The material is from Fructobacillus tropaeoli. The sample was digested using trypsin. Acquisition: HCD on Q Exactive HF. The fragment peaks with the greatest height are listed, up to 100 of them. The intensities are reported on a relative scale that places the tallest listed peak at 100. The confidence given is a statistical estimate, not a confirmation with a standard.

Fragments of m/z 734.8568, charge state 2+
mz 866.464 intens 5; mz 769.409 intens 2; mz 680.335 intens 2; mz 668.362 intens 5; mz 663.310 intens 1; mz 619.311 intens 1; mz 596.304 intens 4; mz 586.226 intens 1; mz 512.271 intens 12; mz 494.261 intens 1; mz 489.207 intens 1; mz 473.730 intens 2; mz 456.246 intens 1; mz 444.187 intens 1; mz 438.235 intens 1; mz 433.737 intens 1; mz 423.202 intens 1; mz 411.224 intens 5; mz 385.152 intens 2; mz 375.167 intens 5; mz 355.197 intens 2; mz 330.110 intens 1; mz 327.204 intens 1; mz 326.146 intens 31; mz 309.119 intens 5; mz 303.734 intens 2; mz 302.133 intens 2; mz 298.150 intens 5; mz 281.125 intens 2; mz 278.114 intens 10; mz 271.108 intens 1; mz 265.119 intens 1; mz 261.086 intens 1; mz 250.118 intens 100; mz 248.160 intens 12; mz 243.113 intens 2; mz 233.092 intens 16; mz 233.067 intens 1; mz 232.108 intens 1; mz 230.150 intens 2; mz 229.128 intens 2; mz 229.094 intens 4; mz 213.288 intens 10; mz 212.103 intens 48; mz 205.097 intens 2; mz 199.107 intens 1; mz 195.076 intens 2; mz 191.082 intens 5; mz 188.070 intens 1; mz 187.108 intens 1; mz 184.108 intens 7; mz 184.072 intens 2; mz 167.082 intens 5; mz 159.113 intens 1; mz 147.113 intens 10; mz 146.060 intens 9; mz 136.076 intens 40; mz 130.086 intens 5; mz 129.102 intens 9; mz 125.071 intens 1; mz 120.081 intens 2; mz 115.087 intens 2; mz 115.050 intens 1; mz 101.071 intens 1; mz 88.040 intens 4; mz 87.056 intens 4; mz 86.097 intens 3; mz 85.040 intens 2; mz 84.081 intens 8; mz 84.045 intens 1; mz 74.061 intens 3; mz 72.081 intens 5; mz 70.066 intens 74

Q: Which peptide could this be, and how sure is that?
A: NYPNNPTGVTYTK (99%)

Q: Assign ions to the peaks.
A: 70.066 = immonium P; 72.081 = immonium V; 74.061 = immonium T; 84.081 = immonium K-NH3; 87.056 = a1; 129.102 = y1-H2O; 130.086 = y1-NH3; 136.076 = immonium Y; 147.113 = y1; 184.108 = PN-CO internal; 199.107 = PT internal; 212.103 = PN internal; 229.094 = NN internal; 230.150 = y2-H2O; 248.160 = y2; 250.118 = a2; 261.086 = b2-NH3; 265.119 = TY internal; 278.114 = b2; 326.146 = PNN internal; 355.197 = PTGV internal; 375.167 = b3; 411.224 = y3; 423.202 = PNNP internal; 433.737 = y8^2+; 456.246 = PTGVT internal; 489.207 = b4; 494.261 = y4-H2O; 512.271 = y4; 586.226 = b5-NH3; 596.304 = y11^2+; 619.311 = PTGVTY internal; 668.362 = y6; 769.409 = y7; 866.464 = y8

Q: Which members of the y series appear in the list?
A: y1, y2, y3, y4, y6, y7, y8 and y11.

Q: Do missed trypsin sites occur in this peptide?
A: Missed sites: 0.

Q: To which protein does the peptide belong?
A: Aminotransferase (R53137_KAKDMLNK_00132, A0ABN9YIY2), residues 171 to 183; it is shared, with other genes numbering 1.

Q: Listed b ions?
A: b2, b3 and b4.